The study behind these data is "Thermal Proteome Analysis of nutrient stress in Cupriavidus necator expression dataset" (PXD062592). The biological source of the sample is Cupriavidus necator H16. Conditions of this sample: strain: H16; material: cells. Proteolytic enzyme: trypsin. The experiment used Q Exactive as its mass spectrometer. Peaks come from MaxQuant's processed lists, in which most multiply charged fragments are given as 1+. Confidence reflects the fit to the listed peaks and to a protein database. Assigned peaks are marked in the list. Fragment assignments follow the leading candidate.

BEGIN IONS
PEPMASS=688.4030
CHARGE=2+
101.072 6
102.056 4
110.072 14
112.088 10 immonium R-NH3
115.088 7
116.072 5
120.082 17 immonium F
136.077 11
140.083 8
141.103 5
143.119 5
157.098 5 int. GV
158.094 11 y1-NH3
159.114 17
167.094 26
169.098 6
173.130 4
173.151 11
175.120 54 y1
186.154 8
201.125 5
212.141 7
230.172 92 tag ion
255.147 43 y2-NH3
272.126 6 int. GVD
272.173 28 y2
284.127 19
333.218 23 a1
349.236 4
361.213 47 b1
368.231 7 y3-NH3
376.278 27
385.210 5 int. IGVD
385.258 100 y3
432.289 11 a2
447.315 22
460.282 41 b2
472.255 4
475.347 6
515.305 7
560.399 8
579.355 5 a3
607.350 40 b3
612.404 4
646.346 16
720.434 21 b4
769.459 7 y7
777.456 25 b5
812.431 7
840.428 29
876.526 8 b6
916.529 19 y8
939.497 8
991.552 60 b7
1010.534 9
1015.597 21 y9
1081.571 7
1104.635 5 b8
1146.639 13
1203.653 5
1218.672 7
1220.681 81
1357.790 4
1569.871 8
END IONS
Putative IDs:
  [+229.1629]-MVFIGVDLPR: firm
Calculated mass: 1374.7896 Da | Mass error: +1.3 ppm | Intensity explained: 62% | Cleavages seen: 9 of 9 | Neutral mass: 1374.791 Da | Residues whose order the peaks leave open: none